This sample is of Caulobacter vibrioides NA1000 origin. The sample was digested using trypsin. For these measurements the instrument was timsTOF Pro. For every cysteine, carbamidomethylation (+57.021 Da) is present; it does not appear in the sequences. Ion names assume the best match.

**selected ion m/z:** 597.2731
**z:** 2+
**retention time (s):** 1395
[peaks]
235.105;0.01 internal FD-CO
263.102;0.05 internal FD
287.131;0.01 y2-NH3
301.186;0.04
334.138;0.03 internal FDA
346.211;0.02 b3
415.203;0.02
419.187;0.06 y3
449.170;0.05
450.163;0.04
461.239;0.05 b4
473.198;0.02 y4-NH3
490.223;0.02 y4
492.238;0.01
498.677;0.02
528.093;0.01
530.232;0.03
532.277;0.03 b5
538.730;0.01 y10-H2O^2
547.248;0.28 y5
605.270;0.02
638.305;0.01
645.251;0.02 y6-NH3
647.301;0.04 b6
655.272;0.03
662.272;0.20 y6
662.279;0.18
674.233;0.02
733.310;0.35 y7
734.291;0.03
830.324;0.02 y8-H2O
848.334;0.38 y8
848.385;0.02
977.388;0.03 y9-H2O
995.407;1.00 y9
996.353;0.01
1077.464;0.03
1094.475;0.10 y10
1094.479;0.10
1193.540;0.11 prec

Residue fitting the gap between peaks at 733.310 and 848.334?
The two peaks differ by 115.024; this matches aspartate (D), residue mass 115.027.

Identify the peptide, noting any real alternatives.
1) VVFDADGADRE [99%]

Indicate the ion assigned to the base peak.
The ion y9 gives the peak at m/z 995.407; it corresponds to the last 9 residues (FDADGADRE), charge 1+.